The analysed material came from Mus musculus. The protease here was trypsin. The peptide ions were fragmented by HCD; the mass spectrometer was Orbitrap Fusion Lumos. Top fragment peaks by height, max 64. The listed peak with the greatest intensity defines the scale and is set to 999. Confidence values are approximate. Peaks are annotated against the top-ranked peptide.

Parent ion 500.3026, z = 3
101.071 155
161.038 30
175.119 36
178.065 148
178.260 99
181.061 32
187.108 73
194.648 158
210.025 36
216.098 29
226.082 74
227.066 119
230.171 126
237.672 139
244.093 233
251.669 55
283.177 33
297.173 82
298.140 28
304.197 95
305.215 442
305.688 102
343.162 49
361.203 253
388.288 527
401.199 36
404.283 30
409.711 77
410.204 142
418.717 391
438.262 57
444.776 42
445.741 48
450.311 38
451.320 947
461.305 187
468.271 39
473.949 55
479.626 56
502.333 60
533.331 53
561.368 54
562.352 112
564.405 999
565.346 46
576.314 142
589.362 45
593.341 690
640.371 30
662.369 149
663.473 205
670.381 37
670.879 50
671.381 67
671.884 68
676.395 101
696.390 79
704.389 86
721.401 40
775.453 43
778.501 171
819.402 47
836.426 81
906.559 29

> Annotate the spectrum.
y1 +K[+304.2071] 451.320
y2 +L 564.405
y3 +V 663.473
y4 +D 778.501
y5 +Q 906.559
b2 +C[+57.0215]K[+304.2071] 593.341
b2(2+) 297.173
b3 +Q 721.401
b3(2+) 361.203
b4 +D 836.426
b4(2+) 418.717
y5-18(2+) 444.776
b2-17 576.314
b4-17 819.402
b4-18(2+) 409.711
b4-17(2+) 410.204
a2 565.346
QD-28 internal 216.098
QD internal 244.093
QDV internal 343.162
K[+304.2071]Q internal 561.368
K[+304.2071]QD internal 676.395
imm. Q 101.071
whole tag 305.215

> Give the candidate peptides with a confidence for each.
1) C[+57.0215]K[+304.2071]QDVLK[+304.2071] - strong

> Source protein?
Protein kinase C and casein kinase substrate in neurons protein 2 (Pacsin2, Q9WVE8), residues 197 to 203.

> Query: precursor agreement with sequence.
theoretical_mz=500.3018; error=+1.7 ppm.